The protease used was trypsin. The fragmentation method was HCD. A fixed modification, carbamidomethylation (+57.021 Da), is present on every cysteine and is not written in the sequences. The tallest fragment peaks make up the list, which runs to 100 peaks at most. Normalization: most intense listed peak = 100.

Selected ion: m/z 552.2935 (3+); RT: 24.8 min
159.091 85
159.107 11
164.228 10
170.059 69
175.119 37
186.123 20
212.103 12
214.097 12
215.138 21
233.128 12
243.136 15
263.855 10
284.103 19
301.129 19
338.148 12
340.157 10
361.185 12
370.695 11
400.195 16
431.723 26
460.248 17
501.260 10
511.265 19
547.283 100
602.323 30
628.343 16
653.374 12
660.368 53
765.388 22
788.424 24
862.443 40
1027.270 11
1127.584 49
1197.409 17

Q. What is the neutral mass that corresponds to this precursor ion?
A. 1653.859 Da; that is (m/z − 1.00728) times 3.

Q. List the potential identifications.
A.
1) WNVKPNQQISVGER [99%]

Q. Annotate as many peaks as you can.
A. 159.091 -> imm. W, 175.119 -> y1, 212.103 -> PN internal, 284.103 -> b2-NH3, 301.129 -> b2, 361.185 -> y3, 400.195 -> b3, 460.248 -> y4, 511.265 -> b4-NH3, 547.283 -> y5, 628.343 -> y11^2, 660.368 -> y6, 788.424 -> y7, 1127.584 -> y10

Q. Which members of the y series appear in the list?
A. y1, y3, y4, y5, y6, y7, y10 and y11.

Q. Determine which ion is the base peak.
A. What appears at m/z 547.283 is y5, namely the last 5 residues (SVGER), charge 1+.

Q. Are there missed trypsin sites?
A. No.

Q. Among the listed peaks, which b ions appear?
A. b2 and b3.